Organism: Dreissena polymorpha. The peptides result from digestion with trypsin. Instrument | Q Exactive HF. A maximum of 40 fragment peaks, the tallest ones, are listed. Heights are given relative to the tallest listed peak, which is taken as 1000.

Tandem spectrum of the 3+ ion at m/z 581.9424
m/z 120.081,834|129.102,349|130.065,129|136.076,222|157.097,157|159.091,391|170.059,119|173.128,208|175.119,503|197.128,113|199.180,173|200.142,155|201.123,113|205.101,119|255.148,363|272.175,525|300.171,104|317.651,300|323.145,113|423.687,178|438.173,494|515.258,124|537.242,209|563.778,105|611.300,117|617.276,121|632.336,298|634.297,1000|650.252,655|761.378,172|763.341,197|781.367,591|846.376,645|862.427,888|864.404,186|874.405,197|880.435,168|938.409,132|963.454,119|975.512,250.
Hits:
  H(cam)QDPDITVFPTC(cam)TR, probability 60%
  (cam)-HQDPDITVFPTC(cam)TR, probability 15%
Ions assigned for the first candidate:
m/z 120.081,834 immonium F|129.102,349 ?|130.065,129 ?|136.076,222 ?|157.097,157 ?|159.091,391 ?|170.059,119 ?|173.128,208 int TV-CO|175.119,503 y1|197.128,113 ?|199.180,173 ?|200.142,155 ?|201.123,113 int TV|205.101,119 ?|255.148,363 ?|272.175,525 ?|300.171,104 ?|317.651,300 y5++|323.145,113 b2|423.687,178 b7-H2O++|438.173,494 b3|515.258,124 ?|537.242,209 y4|563.778,105 ?|611.300,117 ?|617.276,121 y5-NH3|632.336,298 ?|634.297,1000 y5|650.252,655 b5|761.378,172 ?|763.341,197 b6|781.367,591 y6|846.376,645 b7-H2O|862.427,888 y7-H2O|864.404,186 ?|874.405,197 ?|880.435,168 y7|938.409,132 ?|963.454,119 b8|975.512,250 ?.